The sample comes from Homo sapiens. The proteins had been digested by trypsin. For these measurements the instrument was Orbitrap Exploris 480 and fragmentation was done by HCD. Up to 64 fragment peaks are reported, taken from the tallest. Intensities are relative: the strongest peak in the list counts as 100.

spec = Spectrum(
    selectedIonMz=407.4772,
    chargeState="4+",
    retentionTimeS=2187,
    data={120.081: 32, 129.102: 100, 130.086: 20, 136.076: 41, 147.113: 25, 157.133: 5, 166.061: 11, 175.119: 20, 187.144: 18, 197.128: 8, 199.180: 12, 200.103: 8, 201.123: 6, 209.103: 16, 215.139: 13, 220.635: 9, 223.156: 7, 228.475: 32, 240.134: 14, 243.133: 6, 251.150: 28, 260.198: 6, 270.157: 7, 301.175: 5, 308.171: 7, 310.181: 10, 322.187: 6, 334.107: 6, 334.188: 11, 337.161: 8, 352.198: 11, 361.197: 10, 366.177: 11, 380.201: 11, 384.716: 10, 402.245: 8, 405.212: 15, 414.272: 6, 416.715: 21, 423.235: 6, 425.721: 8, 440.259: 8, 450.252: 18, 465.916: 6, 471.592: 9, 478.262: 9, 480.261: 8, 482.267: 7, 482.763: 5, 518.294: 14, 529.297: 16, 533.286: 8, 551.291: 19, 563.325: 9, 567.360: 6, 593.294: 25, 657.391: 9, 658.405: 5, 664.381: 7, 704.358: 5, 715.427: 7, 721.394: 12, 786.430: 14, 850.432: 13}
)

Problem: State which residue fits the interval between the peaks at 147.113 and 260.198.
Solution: A residue mass of 113.084, that of leucine or isoleucine (L/I), matches the observed gap of 113.085.

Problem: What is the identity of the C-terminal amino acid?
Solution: Lysine (K).

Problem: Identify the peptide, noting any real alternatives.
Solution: TLHAQIIEKDAM[Oxidation]IK
Probability correct: 0.99

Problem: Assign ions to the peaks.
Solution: [(129.102, "y1-H2O"), (130.086, "y1-NH3"), (147.113, "y1"), (187.144, "a2"), (197.128, "b2-H2O"), (215.139, "b2"), (260.198, "y2"), (322.187, "internal LHA"), (334.107, "internal DAM[Oxidation]"), (334.188, "b3-H2O"), (337.161, "internal HAQ"), (352.198, "b3"), (361.197, "y6^2+"), (414.272, "y4-CH4SO"), (416.715, "y7-H2O^2+"), (423.235, "b4"), (425.721, "y7^2+"), (471.592, "y12^3+"), (478.262, "y4"), (482.267, "y8^2+"), (529.297, "y5-CH4SO"), (533.286, "b5-H2O"), (551.291, "b5"), (593.294, "y5"), (657.391, "y6-CH4SO"), (664.381, "b6"), (704.358, "y6-NH3"), (721.394, "y6"), (786.430, "y7-CH4SO"), (850.432, "y7")]